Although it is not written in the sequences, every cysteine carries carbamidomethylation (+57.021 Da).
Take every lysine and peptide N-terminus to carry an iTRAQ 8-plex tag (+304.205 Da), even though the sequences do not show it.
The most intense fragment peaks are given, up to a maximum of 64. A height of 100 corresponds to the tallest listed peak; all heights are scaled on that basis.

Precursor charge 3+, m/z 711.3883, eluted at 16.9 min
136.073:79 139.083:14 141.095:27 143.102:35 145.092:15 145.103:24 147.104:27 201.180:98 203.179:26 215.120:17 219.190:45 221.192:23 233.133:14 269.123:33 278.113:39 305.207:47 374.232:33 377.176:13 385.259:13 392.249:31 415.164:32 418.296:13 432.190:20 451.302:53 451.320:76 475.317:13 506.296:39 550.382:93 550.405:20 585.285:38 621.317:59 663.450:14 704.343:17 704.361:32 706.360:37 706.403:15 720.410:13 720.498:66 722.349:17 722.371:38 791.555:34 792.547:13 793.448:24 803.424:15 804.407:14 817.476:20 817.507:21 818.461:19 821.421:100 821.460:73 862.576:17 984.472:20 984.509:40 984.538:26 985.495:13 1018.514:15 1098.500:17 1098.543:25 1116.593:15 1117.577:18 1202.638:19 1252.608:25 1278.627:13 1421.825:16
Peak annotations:
- 451.320: y1+
- 550.382: y2+
- 720.498: y4+
- 862.576: y6+
- 392.249: b1+
- 506.296: b2+
- 621.317: b3+
- 722.371: b4+
- 821.421: b5+
- 984.509: b6+
- 1098.543: b7+
- 704.343: b4-H2O+
- 803.424: b5-H2O+
- 804.407: b5-NH3+
- 1252.608: b9-H2O+
- 793.448: a5+
- 136.073: Imm-Y
Candidate: SNN(deam)TVYNATAAGIVK, probable; else SN(deam)NTVYNATAAGIVK, outside chance
The site of the modification is ambiguous.
Monoisotopic mass: 2131.1735 Da | Backbone bonds with an ion: 11 of 14 | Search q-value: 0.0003 | Neutral mass: 2131.143 Da | Residues whose order the peaks leave open: A8-T9, G12-I13

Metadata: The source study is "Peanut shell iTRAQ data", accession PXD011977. Source species: Arachis hypogaea. Experimental condition: run type: fraction series; material: shell; extract: high-pH reversed-phase peptide fraction; itraq channels: mixed treatment conditions. Digestion protease: trypsin. The measurements were made on TripleTOF 5600.